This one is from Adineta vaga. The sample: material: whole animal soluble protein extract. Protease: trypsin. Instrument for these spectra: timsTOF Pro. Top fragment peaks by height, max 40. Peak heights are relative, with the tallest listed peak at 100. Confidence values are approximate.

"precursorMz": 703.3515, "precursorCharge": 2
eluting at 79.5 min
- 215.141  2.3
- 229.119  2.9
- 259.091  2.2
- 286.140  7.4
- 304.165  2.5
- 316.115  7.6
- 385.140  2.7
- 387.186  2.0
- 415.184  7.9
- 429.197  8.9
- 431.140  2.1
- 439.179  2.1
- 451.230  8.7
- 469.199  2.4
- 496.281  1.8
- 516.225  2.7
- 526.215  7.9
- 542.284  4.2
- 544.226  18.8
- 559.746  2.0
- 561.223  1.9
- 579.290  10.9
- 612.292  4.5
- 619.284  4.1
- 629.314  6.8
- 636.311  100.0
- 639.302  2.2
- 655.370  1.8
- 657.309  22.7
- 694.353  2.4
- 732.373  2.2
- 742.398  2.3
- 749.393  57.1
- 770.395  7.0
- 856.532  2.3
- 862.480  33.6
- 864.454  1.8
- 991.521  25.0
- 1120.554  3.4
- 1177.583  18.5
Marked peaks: 229.119 is b2, 259.091 is int EE, 286.140 is b3, 304.165 is y2, 316.115 is int GEE, 387.186 is a4, 415.184 is b4, 429.197 is int LGEE, 451.230 is y3, 526.215 is b5-H2O, 544.226 is b5, 579.290 is y4, 619.284 is y5-NH3, 629.314 is a6, 636.311 is y5, 639.302 is b6-H2O, 657.309 is b6, 694.353 is p-H2O++, 732.373 is y6-NH3, 742.398 is a7, 749.393 is y6, 770.395 is b7, 862.480 is y7, 991.521 is y8, 1177.583 is y10
Top candidate: DLGEELIGQFER
Confidence in the match: firm
Alternatives: n/a
Mods: none; Formula: C61H96N16O22; Matched intensity: 91%; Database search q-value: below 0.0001